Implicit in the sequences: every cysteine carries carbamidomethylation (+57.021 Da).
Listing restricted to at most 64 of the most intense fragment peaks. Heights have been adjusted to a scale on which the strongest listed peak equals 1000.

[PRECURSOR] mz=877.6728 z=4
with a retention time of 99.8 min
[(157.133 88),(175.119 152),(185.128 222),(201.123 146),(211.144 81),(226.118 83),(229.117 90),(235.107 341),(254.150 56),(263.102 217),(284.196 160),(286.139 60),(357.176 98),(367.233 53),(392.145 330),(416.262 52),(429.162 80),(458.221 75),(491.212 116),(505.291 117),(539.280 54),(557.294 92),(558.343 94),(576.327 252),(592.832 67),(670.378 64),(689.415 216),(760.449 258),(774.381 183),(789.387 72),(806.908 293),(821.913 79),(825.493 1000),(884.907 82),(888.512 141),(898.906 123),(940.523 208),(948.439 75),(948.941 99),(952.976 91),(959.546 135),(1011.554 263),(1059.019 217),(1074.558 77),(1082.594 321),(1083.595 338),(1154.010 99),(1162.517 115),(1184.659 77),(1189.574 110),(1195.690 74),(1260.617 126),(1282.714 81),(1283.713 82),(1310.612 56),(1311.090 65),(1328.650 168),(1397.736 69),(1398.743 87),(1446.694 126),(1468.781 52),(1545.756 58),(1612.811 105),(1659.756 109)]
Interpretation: DFEVIEGGPDRDITDHVPEDSPQAQALAAMKR
Certainty: strong, 90%
Could also be: nothing close
Mods: none; Error: -3.3 ppm; Backbone bonds with an ion: 14 of 31; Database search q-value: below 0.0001; From protein: Transporter, Tim44 family (SPO3886, Q5LLN6); Order taken from the database: D1-F2, I5-D15, P18-S21, P22-Q23, A29-K31
Fragment ions: y1 175.119, a2 235.107, b2 263.102, int IEGG 357.176, b3 392.145, int PEDS 429.162, b4 491.212, y4 505.291, y5 576.327, y11²⁺ 592.832, y6 689.415, y7 760.449, y15²⁺ 806.908, y8 888.512, b16²⁺ 898.906, b17²⁺ 948.439, b17²⁺ 13C 948.941, y9 959.546, b21-NH3²⁺ 1154.010, b21²⁺ 1162.517, y11 1184.659, y15 1612.811, b15 1659.756

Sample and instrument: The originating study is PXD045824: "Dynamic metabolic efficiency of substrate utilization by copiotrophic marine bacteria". Species listed for the study: Alteromonas macleodii and Ruegeria pomeroyi DSS-3. Experimental condition: strain: DSS-3; material: cells; medium: acetate. Cleaved with trypsin. For these measurements the instrument was Orbitrap Fusion.